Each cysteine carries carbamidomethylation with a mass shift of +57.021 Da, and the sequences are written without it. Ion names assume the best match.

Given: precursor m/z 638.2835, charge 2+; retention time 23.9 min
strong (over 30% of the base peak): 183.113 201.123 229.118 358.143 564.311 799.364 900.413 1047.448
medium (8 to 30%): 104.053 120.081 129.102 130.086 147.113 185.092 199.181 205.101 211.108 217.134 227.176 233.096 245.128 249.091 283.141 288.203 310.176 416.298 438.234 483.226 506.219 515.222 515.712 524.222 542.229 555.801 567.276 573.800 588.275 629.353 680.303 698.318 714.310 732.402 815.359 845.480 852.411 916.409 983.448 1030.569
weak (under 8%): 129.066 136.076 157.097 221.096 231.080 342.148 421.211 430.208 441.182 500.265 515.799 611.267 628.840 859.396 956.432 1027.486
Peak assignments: {"a2": 201.123, "b3-H2O": 358.143, "b2": 229.118, "y7": 900.413, "y8": 1047.448, "y6": 799.364, "y5": 698.318, "imm. M": 104.053, "y1": 147.113, "y2": 310.176, "int. M[+15.9949]T": 249.091, "y8-H2O 2+": 515.222, "y4": 567.276, "b2-H2O": 211.108, "y8-CH4SO": 983.448, "y1-H2O": 129.102, "y8 2+": 524.222, "y3": 438.234, "y1-NH3": 130.086, "y8-NH3 2+": 515.712, "int. TM-CO": 205.101, "int. TM": 233.096, "y5-H2O": 680.303, "int. M[+15.9949]T-H2O": 231.080, "imm. Y": 136.076, "y3-NH3": 421.211, "int. M[+15.9949]T-CO": 221.096}
Suggested sequence: EVM[+15.9949]TTMEQYK
P(correct): 85%
Lower-ranked matches: EVMTTM[+15.9949]EQYK, 15%
Mods: oxidation on M3; Elemental formula: C53H86N12O20S2; Monoisotopic mass: 1274.5523 Da; Error: +0.1 ppm; Intensity explained: 56%; Cleavages seen: 8 of 9; Protein: Uncharacterized protein (PSYICH_LOCUS2983, A0A9P0CMK9); Protein positions: 163-172; Observed mass: 1274.552 Da; Residues whose order the peaks leave open: E1-V2

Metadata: The origin of the sample is Psylliodes chrysocephalus. Protein digestion was performed with trypsin. Peptides were fragmented with HCD and the spectra were recorded on Q Exactive.